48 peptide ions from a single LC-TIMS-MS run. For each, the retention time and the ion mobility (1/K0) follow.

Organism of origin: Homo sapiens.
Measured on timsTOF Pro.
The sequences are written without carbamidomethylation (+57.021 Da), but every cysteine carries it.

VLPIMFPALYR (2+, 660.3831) RT 91.9 min; 1/K0 = 0.962
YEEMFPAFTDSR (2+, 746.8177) RT 66.1 min; 1/K0 = 1.005
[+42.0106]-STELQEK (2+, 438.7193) RT 4.5 min; 1/K0 = 0.791
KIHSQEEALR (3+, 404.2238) RT 3.9 min; 1/K0 = 0.758
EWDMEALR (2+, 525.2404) RT 54.8 min; 1/K0 = 0.895
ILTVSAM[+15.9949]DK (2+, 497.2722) RT 35.5 min; 1/K0 = 0.864
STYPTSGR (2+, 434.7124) RT 10.5 min; 1/K0 = 0.779
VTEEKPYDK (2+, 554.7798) RT 12.2 min; 1/K0 = 0.893
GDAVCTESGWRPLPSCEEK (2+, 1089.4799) RT 44.2 min; 1/K0 = 1.188
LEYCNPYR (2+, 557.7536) RT 35.1 min; 1/K0 = 0.889
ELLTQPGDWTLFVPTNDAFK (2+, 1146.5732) RT 100.2 min; 1/K0 = 1.257
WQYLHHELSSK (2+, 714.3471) RT 30.8 min; 1/K0 = 0.995
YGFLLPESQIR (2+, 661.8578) RT 68.7 min; 1/K0 = 0.963
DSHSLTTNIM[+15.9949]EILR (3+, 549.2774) RT 67.7 min; 1/K0 = 0.834
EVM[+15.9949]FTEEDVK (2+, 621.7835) RT 39.1 min; 1/K0 = 0.937
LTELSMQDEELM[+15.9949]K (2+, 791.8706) RT 49.7 min; 1/K0 = 1.062
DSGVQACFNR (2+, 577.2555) RT 32.0 min; 1/K0 = 0.876
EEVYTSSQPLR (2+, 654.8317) RT 34.0 min; 1/K0 = 0.967
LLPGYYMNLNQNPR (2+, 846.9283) RT 61.9 min; 1/K0 = 1.076
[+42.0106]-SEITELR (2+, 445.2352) RT 33.7 min; 1/K0 = 0.833
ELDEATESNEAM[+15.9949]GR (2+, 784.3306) RT 25.8 min; 1/K0 = 1.019
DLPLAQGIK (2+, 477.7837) RT 52.4 min; 1/K0 = 0.835
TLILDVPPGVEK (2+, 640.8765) RT 64.5 min; 1/K0 = 0.952
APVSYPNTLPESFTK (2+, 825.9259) RT 59.5 min; 1/K0 = 1.095
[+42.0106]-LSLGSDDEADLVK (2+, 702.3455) RT 42.5 min; 1/K0 = 0.995
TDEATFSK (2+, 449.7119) RT 17.5 min; 1/K0 = 0.789
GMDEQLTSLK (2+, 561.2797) RT 43.3 min; 1/K0 = 0.907
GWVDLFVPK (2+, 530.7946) RT 82.8 min; 1/K0 = 0.883
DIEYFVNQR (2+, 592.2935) RT 52.5 min; 1/K0 = 0.911
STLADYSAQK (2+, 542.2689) RT 26.9 min; 1/K0 = 0.867
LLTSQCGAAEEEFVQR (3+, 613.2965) RT 50.9 min; 1/K0 = 0.884
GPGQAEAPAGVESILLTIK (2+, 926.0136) RT 86.0 min; 1/K0 = 1.145
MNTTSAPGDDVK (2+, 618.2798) RT 23.5 min; 1/K0 = 0.912
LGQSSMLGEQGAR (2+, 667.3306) RT 33.2 min; 1/K0 = 0.966
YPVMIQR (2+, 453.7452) RT 37.7 min; 1/K0 = 0.811
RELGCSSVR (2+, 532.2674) RT 12.8 min; 1/K0 = 0.866
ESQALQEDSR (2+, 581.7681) RT 15.4 min; 1/K0 = 0.898
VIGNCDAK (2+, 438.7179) RT 18.3 min; 1/K0 = 0.763
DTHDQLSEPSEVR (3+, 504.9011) RT 29.6 min; 1/K0 = 0.770
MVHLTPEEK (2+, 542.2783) RT 25.7 min; 1/K0 = 0.892
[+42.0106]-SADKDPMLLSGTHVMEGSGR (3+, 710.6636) RT 51.3 min; 1/K0 = 0.978
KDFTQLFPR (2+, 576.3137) RT 52.2 min; 1/K0 = 0.918
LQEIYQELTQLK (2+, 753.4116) RT 71.3 min; 1/K0 = 1.037
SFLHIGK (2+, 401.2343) RT 34.3 min; 1/K0 = 0.786
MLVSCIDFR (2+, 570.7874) RT 61.3 min; 1/K0 = 0.894
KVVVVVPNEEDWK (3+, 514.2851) RT 50.5 min; 1/K0 = 0.819
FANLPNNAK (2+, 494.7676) RT 29.7 min; 1/K0 = 0.844
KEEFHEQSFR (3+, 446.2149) RT 20.6 min; 1/K0 = 0.812